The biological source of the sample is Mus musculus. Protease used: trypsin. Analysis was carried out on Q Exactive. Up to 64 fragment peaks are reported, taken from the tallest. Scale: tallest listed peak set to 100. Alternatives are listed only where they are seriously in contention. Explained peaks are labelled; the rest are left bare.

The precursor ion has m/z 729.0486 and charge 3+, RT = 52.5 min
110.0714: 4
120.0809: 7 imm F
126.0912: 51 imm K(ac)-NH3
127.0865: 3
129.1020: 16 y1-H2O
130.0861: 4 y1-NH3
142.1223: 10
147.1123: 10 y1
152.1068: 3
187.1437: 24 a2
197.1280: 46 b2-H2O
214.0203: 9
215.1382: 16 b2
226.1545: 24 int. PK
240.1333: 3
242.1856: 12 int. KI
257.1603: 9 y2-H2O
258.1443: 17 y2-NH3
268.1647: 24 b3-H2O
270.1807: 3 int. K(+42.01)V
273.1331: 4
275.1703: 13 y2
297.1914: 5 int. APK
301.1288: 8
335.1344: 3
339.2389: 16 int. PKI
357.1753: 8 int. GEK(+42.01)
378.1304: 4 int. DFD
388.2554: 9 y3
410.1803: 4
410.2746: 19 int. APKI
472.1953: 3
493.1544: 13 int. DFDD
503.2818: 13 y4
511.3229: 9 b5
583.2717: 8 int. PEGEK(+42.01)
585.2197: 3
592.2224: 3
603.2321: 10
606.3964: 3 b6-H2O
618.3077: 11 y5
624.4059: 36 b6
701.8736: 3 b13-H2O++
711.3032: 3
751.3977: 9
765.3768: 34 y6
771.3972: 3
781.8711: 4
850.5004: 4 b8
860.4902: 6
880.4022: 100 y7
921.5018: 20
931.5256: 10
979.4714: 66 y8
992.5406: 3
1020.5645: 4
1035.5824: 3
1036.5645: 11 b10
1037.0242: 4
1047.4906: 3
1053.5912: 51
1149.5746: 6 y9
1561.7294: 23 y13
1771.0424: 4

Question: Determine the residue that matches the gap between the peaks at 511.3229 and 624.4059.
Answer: Gap: 113.0830 | Match: leucine or isoleucine (L/I) | Residue mass: 113.0841

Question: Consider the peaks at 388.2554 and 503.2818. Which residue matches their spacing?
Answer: The distance between the peaks is 115.0264, which fits the residue mass of aspartate (D), 115.0269.

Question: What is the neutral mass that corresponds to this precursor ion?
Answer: 2184.124 Da, where the mass equals 3 times (m/z − 1.00728).

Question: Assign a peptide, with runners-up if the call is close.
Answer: LTAPKIPEGEK(+42.01)VDFDDIQK
Reliability: 99%
Alternative assignments: none